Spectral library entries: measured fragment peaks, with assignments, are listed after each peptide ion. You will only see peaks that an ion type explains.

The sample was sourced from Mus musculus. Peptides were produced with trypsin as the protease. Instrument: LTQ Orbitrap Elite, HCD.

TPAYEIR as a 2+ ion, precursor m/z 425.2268
102.055	8	immonium E
136.075	4	immonium Y
158.093	4	y1-NH3
171.113	37	a2
175.119	23	y1
199.107	16	b2
252.135	6	b3-H2O
270.145	8	b3
288.203	23	y2
365.698	5	y6-H2O^2+
374.703	100	y6^2+
416.221	8	precursor-H2O^2+
417.246	10	y3
580.309	37	y4
651.346	59	y5
748.398	10	y6
Confidence in the match: 98%

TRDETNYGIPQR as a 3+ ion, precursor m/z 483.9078
136.076	25	immonium Y
175.119	8	y1
200.619	23	y3^2+
226.118	2	internal PQ
250.119	1	internal NY-CO
257.160	1	y4^2+
278.113	1	internal NY
293.135	1	b5-H2O^2+
303.177	3	y2
350.156	2	b6-H2O^2+
359.161	2	b6^2+
382.221	2	y3-H2O
383.205	5	y3-NH3
400.230	100	y3
440.694	4	b7^2+
460.199	3	b8-H2O^2+
460.693	7	b8-NH3^2+
469.204	4	b8^2+
478.235	2	precursor-NH3^3+
502.224	3	b4
513.315	7	y4
570.336	38	y5
585.263	2	b5-H2O
603.273	5	b5
699.302	2	b6-H2O
700.295	2	b6-NH3
717.316	32	b6
733.398	7	y6
880.377	2	b7
920.372	14	b8-NH3
937.398	34	b8
1050.481	3	b9
Confidence in the match: 99%